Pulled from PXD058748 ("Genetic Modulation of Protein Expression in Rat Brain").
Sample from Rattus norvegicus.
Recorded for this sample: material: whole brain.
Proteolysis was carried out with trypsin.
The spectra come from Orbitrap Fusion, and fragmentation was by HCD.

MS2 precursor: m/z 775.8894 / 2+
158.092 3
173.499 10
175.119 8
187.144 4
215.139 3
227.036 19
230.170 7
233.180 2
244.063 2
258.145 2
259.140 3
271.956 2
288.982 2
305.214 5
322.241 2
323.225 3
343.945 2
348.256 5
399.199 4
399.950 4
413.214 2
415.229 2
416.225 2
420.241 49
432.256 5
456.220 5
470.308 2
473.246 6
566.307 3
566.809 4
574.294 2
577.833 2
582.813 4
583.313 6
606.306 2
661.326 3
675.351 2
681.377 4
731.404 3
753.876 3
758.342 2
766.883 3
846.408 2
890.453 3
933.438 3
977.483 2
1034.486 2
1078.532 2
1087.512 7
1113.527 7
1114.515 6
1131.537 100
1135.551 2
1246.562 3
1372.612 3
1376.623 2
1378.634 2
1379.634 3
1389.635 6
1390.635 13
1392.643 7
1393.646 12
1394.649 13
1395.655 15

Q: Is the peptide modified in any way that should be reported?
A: Yes, specifically a TMTpro tag on the N-terminus.

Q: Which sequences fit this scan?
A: (tmtpro)-DPTSANSTGPSGR (99%)

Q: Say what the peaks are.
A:
158.092,y(1)-NH3
175.119,y(1)
305.214,tag ion
399.199,y(4)-NH3
416.225,y(4)
420.241,b(1)
456.220,y(5)-NH3
473.246,y(5)
574.294,y(6)
661.326,y(7)
758.342,y(8)-NH3
766.883,prec-H2O++
846.408,y(9)
890.453,b(6)
933.438,y(10)
977.483,b(7)
1034.486,y(11)
1078.532,b(8)
1113.527,y(12)-H2O
1114.515,y(12)-NH3
1131.537,y(12)
1135.551,b(9)